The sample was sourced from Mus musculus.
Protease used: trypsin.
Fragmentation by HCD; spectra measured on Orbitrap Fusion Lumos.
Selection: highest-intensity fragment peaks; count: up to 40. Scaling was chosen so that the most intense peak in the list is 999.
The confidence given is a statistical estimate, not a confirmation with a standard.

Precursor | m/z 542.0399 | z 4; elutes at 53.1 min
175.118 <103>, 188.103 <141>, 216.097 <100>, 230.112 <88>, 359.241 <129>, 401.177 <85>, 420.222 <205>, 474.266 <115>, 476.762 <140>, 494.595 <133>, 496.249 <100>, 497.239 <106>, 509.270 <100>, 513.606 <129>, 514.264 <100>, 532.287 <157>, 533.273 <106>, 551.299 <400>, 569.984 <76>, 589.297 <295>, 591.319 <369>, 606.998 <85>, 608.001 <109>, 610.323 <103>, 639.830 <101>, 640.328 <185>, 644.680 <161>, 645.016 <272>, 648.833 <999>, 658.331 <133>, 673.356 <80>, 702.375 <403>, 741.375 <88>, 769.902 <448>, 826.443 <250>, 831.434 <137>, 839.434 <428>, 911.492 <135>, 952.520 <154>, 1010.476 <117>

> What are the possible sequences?
NTQGILK(gg)DTQLHLDDALR (0.99)

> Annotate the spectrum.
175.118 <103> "y1", 188.103 <141> "a2", 216.097 <100> "b2", 230.112 <88> "TQ internal", 359.241 <129> "y3", 401.177 <85> "b4", 420.222 <205> "y7²⁺", 474.266 <115> "y4", 476.762 <140> "y8²⁺", 494.595 <133> "n/a", 496.249 <100> "b5-H2O", 497.239 <106> "b5-NH3", 509.270 <100> "n/a", 513.606 <129> "y12³⁺", 514.264 <100> "b5", 532.287 <157> "y9-NH3²⁺", 533.273 <106> "n/a", 551.299 <400> "y13³⁺", 569.984 <76> "n/a", 589.297 <295> "y5", 591.319 <369> "y10²⁺", 606.998 <85> "n/a", 608.001 <109> "y15³⁺", 610.323 <103> "b6-NH3", 639.830 <101> "y11-H2O²⁺", 640.328 <185> "y11-NH3²⁺", 644.680 <161> "n/a", 645.016 <272> "n/a", 648.833 <999> "y11²⁺", 658.331 <133> "n/a", 673.356 <80> "n/a", 702.375 <403> "y6", 741.375 <88> "n/a", 769.902 <448> "y12²⁺", 826.443 <250> "y13²⁺", 831.434 <137> "n/a", 839.434 <428> "y7", 911.492 <135> "y15²⁺", 952.520 <154> "y8", 1010.476 <117> "n/a"

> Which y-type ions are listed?
y1, y3, y4, y5, y6, y7, y8, y10, y11, y12, y13 and y15.

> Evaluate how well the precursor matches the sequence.
The computed m/z is 542.0382; the error is therefore +3.2 ppm.